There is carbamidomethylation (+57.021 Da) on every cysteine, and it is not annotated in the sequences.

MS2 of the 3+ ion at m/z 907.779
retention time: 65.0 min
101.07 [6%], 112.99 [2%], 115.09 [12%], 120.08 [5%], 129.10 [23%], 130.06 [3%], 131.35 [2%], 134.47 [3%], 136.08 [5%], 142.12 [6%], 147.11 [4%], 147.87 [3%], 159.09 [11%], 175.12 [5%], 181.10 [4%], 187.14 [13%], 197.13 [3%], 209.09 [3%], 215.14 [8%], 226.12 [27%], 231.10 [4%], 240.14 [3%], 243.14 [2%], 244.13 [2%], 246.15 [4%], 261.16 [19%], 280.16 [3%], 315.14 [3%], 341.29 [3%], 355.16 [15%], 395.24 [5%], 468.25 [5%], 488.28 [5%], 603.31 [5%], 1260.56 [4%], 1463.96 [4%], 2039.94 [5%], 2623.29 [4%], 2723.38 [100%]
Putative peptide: LTPQELTEWQKEFNM[+15.9949]NIDQVNK - probable, 90%
Chemical formula: C119H185N31O40S
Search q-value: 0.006
Stretches of unproven order: L1-T2, P3-L6, T7-I17, Q19-V20
Assignments: 101.07 Imm-Q, 120.08 Imm-F, 129.10 y1-18, 147.11 y1, 159.09 Imm-W, 187.14 a2, 197.13 b2-18, 215.14 b2, 244.13 y2-17, 261.16 y2, 355.16 int PQE, 468.25 int PQEL, 488.28 y4, 603.31 y5, 2039.94 y16

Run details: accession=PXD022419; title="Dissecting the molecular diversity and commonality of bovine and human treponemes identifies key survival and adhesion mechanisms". Sample conditions: material: cell pellet. The digestion used trypsin. MS instrument: Q Exactive.